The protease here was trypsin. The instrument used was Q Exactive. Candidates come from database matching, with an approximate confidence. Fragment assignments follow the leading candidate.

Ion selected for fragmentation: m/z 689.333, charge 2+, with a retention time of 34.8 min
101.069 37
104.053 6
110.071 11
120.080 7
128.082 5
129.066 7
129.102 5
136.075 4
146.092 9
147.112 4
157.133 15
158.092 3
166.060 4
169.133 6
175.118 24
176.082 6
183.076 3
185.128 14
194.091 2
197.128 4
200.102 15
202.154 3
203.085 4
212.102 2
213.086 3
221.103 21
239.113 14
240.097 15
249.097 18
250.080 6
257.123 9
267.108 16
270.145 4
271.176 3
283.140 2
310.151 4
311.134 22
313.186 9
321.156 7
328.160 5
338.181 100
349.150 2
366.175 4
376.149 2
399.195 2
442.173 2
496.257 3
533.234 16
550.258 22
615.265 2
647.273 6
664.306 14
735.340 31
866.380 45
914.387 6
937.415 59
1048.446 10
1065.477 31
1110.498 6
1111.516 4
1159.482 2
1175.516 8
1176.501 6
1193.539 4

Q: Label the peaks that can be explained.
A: 104.053 (Imm-M), 136.075 (Imm-Y), 157.133 (a2), 158.092 (y1-NH3), 175.118 (y1), 185.128 (b2), 200.102 (AQ internal), 203.085 (AM internal), 212.102 (NP internal), 213.086 (PD internal), 257.123 (QQ internal), 283.140 (ANP internal), 313.186 (b3), 321.156 (y2-NH3), 328.160 (AQQ internal), 338.181 (y2), 376.149 (PDY internal), 399.195 (AQQA internal), 550.258 (y4), 647.273 (y5-NH3), 664.306 (y5), 735.340 (y6), 866.380 (y7), 937.415 (y8), 1048.446 (y9-NH3), 1065.477 (y9), 1175.516 (y10-H2O), 1176.501 (y10-NH3), 1193.539 (y10)

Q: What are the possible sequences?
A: LAQQAMANPDYR (99%)